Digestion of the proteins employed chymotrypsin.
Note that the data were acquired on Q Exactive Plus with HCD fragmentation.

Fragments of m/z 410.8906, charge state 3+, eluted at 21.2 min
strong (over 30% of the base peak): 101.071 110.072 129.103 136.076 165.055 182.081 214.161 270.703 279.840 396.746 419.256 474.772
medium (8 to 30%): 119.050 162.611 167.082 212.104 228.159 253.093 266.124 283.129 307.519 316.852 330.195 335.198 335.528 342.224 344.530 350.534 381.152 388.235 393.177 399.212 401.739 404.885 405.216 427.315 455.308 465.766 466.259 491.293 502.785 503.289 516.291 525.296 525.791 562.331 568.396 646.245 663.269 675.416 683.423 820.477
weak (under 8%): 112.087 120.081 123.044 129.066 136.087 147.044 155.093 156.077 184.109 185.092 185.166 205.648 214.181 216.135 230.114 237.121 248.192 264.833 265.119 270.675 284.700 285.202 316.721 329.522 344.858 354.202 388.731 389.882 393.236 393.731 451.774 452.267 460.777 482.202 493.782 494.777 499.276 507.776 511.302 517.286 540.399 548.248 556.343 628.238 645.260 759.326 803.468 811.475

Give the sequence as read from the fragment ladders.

Precursor m/z 410.8906 at 3+ works out to 1229.650 Da neutral mass.

y ladder, starting at 19.018 for water plus a proton, read from the C-terminus:
y1 182.081: +163.063 = Y
y2 283.129: +101.048 = T
y4 548.248: +265.119 = tentatively H + Q, order unknown
y5 663.269: +115.021 = D
Delta mass, final y ion to intact peptide (MH+): 567.39 = a stretch of undetermined residues

Start at 1.007 (a proton) and follow the b series from the N-terminus:
b2 285.202: +284.195 = tentatively K + R, order unknown
b3 342.224: +57.022 = G
b4 455.308: +113.084 = L/I
b5 568.396: +113.088 = L/I
b6 683.423: +115.027 = D
b7 820.477: +137.054 = H
Interval from the last b ion to the full peptide (MH+ less H2O): 392.17 = a stretch of undetermined residues

Joining the ladders at b 820.477 and y 283.129: 128.06 = Q

So far the sequence reads {284.195}GLLDHQTY, with masses in place of the unread parts. Mass does not tell L from I, so L stands for either.

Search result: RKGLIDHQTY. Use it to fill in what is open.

Gap 284.195 -> RK (284.196)
The whole peptide comes to 1229.652 Da, against 1229.650 measured.

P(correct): 99%
Fragment matches:
immonium Q	101.071
immonium H	110.072
immonium R-NH3	112.087
immonium Y	136.076
b3-H2O 2+	162.611
y1	182.081
b4 2+	228.159
y2-H2O	265.119
y2	283.129
b5 2+	284.700
b2	285.202
b3	342.224
int DHQ	381.152
y3-H2O	393.177
b7-H2O 2+	401.739
p-H2O 3+	404.885
p-NH3 3+	405.216
a4	427.315
b4	455.308
b8-H2O 2+	465.766
b8-NH3 2+	466.259
b8 2+	474.772
int DHQT	482.202
b9-H2O 2+	516.291
b9 2+	525.296
a5	540.399
y4	548.248
b5	568.396
y5-H2O	645.260
y5-NH3	646.245
y5	663.269
b6	683.423
y6-NH3	759.326
b7	820.477